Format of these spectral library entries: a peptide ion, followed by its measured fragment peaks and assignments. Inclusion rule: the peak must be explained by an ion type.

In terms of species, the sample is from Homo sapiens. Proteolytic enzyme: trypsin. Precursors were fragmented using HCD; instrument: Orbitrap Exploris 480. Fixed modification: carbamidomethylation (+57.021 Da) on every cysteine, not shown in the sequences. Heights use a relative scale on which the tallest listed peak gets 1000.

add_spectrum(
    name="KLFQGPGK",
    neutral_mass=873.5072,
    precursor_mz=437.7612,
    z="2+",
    ms2={101.072: (84, "immonium Q"), 101.108: (104, "a1"), 120.081: (61, "immonium F"), 129.103: (1000, "y1-H2O"), 130.087: (109, "y1-NH3"), 147.113: (264, "y1"), 204.136: (55, "y2"), 235.119: (59, "y5-NH3²⁺"), 301.191: (77, "y3"), 358.211: (199, "y4"), 429.247: (142, "prec-NH3²⁺"), 486.272: (50, "y5"), 633.337: (433, "y6"), 746.424: (384, "y7")}
)
Conf.: very high, 99%

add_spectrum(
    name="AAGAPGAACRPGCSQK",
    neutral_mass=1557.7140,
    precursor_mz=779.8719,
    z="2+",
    ms2={169.097: (32, "int(AP)"), 200.103: (447, "b3"), 226.119: (64, "int(GAP)"), 243.146: (265, "a4"), 258.147: (28, "y2-NH3"), 271.141: (190, "b4"), 297.157: (30, "int(AGAP)"), 362.204: (23, "y3"), 425.211: (42, "b6"), 496.250: (33, "b7"), 596.276: (34, "y11²⁺"), 613.289: (24, "int(PGAACR)"), 635.791: (41, "y12-H2O²⁺"), 636.291: (84, "y12-NH3²⁺"), 644.799: (1000, "y12²⁺"), 676.306: (92, "y6"), 680.316: (80, "y13²⁺"), 708.829: (160, "y14²⁺"), 744.351: (40, "y15²⁺"), 770.860: (75, "prec-H2O²⁺"), 832.404: (42, "y7"), 883.421: (71, "b10"), 992.445: (81, "y8"), 1063.483: (152, "y9"), 1191.542: (130, "y11"), 1271.554: (36, "y12-NH3"), 1288.589: (882, "y12"), 1416.671: (29, "y14")}
)
Conf.: high, 90%